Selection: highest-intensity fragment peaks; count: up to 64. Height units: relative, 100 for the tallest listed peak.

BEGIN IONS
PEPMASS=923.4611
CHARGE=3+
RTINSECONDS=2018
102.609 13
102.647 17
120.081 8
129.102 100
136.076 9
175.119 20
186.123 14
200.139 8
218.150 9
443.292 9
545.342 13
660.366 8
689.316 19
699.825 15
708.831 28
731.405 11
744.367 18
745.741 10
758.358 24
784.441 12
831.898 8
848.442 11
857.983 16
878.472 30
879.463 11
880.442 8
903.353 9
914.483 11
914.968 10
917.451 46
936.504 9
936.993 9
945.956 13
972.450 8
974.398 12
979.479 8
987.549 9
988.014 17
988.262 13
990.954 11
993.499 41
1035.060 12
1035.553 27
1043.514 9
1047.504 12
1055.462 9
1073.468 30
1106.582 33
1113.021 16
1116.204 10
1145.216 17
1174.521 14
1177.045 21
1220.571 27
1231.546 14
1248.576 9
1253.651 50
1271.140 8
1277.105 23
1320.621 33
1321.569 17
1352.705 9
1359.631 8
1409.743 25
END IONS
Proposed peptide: EACDDGRGVAVTGKGVFLDFADEIKR
Assignment confidence: 0.99
Modifications: none | Formula: C119H190N34O40S | Calculated monoisotopic mass: 2767.3599 Da | Matched intensity: 47% | Bond coverage: 17 of 25 | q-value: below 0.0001 | Protein match: succinate dehydrogenase (Amuc_0985, B2UQS9) | Location: 354-379 | Taxon: Akkermansia muciniphila | Measured neutral mass: 2767.361 Da | Order taken from the database: A2-V9, I24-K25
Interpreted peaks: 120.081 immonium F; 175.119 y_1; 186.123 internal GK; 200.139 y_3-NH3++; 545.342 y_4; 660.366 y_5; 699.825 b_15-H2O++; 708.831 b_15++; 731.405 y_6; 758.358 b_16++; 831.898 b_17++; 878.472 y_7; 880.442 y_25+++; 903.353 b_9; 917.451 prec-H2O+++; 945.956 b_19++; 974.398 b_10; 993.499 y_8; 1055.462 b_11-H2O; 1073.468 b_11; 1106.582 y_9; 1174.521 b_12; 1177.045 b_23++; 1231.546 b_13; 1253.651 y_10; 1359.631 b_14; 1409.743 y_12

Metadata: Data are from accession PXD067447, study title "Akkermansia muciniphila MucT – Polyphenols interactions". The sample is from Akkermansia muciniphila ATCC BAA-835. The sample: strain: MucT (ATCC BAA-835); material: cells; medium: basal medium; treatment: vehicle control; time: 21 h. Digested with trypsin. How were the spectra acquired? On Orbitrap Exploris 480, using HCD.